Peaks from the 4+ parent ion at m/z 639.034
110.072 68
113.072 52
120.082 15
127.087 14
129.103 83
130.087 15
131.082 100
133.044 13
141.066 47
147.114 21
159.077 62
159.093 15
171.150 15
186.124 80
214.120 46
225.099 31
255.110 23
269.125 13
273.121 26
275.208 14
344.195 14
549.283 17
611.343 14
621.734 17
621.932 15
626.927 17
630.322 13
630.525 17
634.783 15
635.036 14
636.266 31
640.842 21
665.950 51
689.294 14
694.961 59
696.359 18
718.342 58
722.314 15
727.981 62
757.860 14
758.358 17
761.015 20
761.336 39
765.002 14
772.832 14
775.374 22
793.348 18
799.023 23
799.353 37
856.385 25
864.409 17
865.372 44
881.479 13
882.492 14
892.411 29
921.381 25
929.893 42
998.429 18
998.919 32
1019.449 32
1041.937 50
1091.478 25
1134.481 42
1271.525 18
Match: GTNVVSHEGQSWHDYC(cam)FNC(cam)KK
Posterior probability: 0.99
Modifications: carbamidomethylation on C16 and carbamidomethylation on C19
Intensity explained: 71%
Bond coverage: 16 of 20
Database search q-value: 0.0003
Precursor neutral mass: 2552.107 Da
Peak labels: 110.072: imm H | 120.082: imm F | 129.103: y1-H2O | 130.087: y1-NH3 | 131.082: a2 | 133.044: imm C(cam) | 141.066: b2-H2O | 147.114: y1 | 159.077: b2 | 159.093: imm W | 186.124: int(NV-CO) | 214.120: int(NV) | 225.099: int(SH) | 255.110: b3-H2O | 273.121: b3 | 275.208: y2 | 549.283: y4 | 634.783: prec-NH3 4+ | 635.036: prec-NH3 4+ M+1 | 636.266: y9 2+ | 665.950: y15 3+ | 694.961: y16 3+ | 696.359: y5 | 727.981: y17 3+ | 761.015: y18 3+ | 772.832: y11 2+ | 799.023: y19 3+ | 799.353: y19 3+ M+1 | 856.385: y6 | 865.372: y13 2+ | 921.381: y14-NH3 2+ | 929.893: y14 2+ | 998.429: y15 2+ | 1019.449: y7 | 1041.937: y16 2+ | 1091.478: y17 2+ | 1134.481: y8 | 1271.525: y9

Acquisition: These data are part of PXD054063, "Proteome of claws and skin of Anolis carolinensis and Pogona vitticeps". The study covers Anolis carolinensis and Pogona vitticeps. The study tests whether genes linked to claws (hair keratin homologs and epidermal differentiation complex genes EDYM1 and EDCCs) are expressed as proteins in lizard claws. Claws or claw-bearing toes and skin of the green anole and bearded dragon were compared by shotgun proteomics. Conditions of this sample: material: back skin. Peptides were generated by digestion with trypsin. Instrument: Orbitrap Exploris 480 (fragmentation by HCD).